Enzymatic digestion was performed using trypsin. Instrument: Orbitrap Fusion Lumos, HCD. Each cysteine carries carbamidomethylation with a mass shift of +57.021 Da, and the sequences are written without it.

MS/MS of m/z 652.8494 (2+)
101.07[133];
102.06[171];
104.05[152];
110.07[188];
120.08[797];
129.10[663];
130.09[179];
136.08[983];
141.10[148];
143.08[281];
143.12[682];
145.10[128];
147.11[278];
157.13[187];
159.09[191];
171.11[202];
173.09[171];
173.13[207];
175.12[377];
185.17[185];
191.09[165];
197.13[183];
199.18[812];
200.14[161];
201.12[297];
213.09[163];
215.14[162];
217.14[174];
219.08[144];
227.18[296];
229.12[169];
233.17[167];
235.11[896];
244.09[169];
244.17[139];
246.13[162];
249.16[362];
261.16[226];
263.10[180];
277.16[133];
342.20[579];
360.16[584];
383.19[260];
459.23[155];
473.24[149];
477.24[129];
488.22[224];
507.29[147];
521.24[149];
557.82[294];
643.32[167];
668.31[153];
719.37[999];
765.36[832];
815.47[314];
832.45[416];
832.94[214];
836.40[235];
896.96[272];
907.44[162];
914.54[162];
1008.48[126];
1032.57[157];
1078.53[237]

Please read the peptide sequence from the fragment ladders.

Converting the precursor at m/z 652.8494 (2+) to neutral mass gives 1303.684 Da.

y fragments, read from the C-terminus, starting with one water and one proton (19.018):
y1 147.11: +128.09 = K
y2 261.16: +114.05 = N
y4 507.29: +246.13 = a gap that fits F + V (order open)
y6 719.37: +212.08 = a gap that fits D + P (order open)
y? 1078.53: +359.16 = an open gap
Delta (MH+ - last y): 226.16 = a mass that would fit L/I + L/I

Reading the b ions from the N-terminus, with a proton (1.007) as the start:
b2 227.18: +226.17 = a mass that would fit L/I + L/I
b3 342.20: +115.02 = D
b4 473.24: +131.04 = M

Joining the ladders at b 473.24 and y 719.37: 113.09 = L/I

Partial sequence: <gap 226.17>DML<gap 212.08><gap 246.13>NK. Any L could be I.

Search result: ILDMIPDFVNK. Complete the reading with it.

IL accounts for the 226.17 gap (calc. 226.168).
PD accounts for the 212.08 gap (calc. 212.080).
FV accounts for the 246.13 gap (calc. 246.137).
Total: 1303.685 Da calculated, 1303.684 Da from the precursor.

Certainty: 0.99
Fragment annotation: 719.37: y_6, 199.18: a_2, 120.08: Imm-F, 129.10: y_1-H2O, 360.16: internal-LDM, 342.20: b_3, 227.18: b_2, 147.11: y_1, 1078.53: y_9, 261.16: y_2, 130.09: y_1-NH3, 459.23: internal-PDFV, 104.05: Imm-M, 473.24: b_4, 507.29: y_4
Another precursor seems to contribute: DFGPDAASAITAAPFDQMK, 3+, precursor 651.64. Ions: 263.10: b_2, 521.24: y_4, 668.31: y_5, 765.36: y_6, 836.40: y_7, 907.44: y_8, 1008.48: y_9